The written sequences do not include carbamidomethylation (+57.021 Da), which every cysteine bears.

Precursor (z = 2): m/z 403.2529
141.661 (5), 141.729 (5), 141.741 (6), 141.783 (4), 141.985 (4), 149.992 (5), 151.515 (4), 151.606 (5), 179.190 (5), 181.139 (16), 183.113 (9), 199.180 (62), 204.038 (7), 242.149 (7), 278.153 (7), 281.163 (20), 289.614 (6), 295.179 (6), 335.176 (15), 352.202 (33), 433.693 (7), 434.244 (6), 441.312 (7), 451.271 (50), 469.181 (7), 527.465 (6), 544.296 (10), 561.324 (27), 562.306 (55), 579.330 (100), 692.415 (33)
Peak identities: 181.139 = y(1) +R[Label:13C(6)], 295.179 = y(2) +N, 352.202 = y(3) +G, 451.271 = y(4) +V, 579.330 = y(5) +Q, 692.415 = y(6) +I, 278.153 = y(2)-17, 335.176 = y(3)-17, 434.244 = y(4)-17, 562.306 = y(5)-17, 199.180 = a(2), 242.149 = internal IQ
Proposed peptide: IIQVGNR[Label:13C(6)]
Match confidence: very strong
Molecular formula: C28[13C]6H62N12O10 | Monoisotopic mass: 804.4913 Da | Precursor mass error: -0.1 ppm | Explained intensity: 72% | Backbone bonds with an ion: 6 of 6 | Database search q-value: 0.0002

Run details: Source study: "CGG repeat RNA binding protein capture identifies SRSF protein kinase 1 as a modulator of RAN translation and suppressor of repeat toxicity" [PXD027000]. In terms of species, the sample is from Homo sapiens. Sample details: strain: HEK293T; material: cells; extract: FLAG pull-down of PP7-tagged RNA. Proteins were cut into peptides with trypsin. Instrument: Orbitrap Fusion (fragmentation by HCD).